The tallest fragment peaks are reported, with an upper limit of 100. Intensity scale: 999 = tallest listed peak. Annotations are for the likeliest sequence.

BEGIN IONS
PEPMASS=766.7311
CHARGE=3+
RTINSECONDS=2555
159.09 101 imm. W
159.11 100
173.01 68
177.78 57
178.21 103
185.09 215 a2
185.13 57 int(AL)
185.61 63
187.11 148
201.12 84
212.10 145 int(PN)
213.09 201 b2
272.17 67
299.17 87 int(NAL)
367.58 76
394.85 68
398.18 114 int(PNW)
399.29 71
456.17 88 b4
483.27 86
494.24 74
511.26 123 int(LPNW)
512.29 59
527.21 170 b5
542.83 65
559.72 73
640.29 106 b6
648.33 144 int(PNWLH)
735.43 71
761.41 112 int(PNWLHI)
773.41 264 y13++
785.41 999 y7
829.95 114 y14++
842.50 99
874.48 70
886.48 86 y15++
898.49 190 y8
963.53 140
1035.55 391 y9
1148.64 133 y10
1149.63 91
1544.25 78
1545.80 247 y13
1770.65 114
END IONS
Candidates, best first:
  DPENALLPNWLHIPVGYHGR | 90%
Calculated mass: 2297.1705 Da
Precursor error: +0.4 ppm
Protein match: fumarylacetoacetase (Fjoh_3411, A5FED7)
Location: 152-171
Taxon: Flavobacterium johnsoniae
Measured neutral mass: 2297.171 Da
Stretches of unproven order: D1-P2, E3-N4, P8-W10, P14-R20

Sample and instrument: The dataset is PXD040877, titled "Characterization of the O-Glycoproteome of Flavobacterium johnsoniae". Source species: Flavobacterium johnsoniae UW101. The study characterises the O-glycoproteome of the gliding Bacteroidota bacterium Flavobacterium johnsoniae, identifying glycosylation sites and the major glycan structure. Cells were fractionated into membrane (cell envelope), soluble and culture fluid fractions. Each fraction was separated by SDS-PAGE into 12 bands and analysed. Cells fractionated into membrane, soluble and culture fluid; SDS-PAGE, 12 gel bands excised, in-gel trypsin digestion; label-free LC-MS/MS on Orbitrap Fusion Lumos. Proteolysis: trypsin. Instrument used: Orbitrap Fusion Lumos.